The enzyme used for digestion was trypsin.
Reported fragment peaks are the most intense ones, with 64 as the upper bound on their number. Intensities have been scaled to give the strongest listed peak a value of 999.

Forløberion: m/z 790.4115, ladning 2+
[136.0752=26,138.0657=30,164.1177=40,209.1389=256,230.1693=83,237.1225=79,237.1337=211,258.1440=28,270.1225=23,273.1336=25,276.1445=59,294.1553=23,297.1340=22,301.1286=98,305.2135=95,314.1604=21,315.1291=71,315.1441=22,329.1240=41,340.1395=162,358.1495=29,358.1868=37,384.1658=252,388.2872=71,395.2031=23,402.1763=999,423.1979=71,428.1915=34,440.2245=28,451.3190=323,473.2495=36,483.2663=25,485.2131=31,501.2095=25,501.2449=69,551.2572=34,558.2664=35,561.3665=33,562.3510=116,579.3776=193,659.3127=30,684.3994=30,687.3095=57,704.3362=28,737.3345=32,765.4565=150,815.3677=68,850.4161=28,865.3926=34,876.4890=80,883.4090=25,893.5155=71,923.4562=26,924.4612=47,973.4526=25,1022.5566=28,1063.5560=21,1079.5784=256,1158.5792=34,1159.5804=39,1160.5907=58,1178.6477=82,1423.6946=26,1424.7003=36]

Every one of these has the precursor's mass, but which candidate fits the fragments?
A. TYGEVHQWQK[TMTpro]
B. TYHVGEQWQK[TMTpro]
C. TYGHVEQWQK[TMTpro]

The answer is B. The b and y ion matches total 6 for A, 12 for B and 8 for C.

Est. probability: 99%
Identified fragments: {"y1+": 451.32, "y2+": 579.38, "y3+": 765.46, "y4+": 893.52, "y5+": 1022.56, "y6+": 1079.58, "y7+": 1178.65, "b3+": 402.18, "b4+": 501.24, "b5+": 558.27, "b6+": 687.31, "b7+": 815.37, "y2-H2O+": 561.37, "y2-NH3+": 562.35, "y4-NH3+": 876.49, "b3-H2O+": 384.17, "a2+": 237.12, "a4+": 473.25, "a6+": 659.31, "HV-CO internal": 209.14, "HV internal": 237.13, "YH-CO internal": 273.13, "HVG internal": 294.16, "YH internal": 301.13, "GEQ internal": 315.13, "QW internal": 315.14, "HVGE internal": 423.20, "GEQW internal": 501.21, "imm Y": 136.08, "intact tag": 305.21}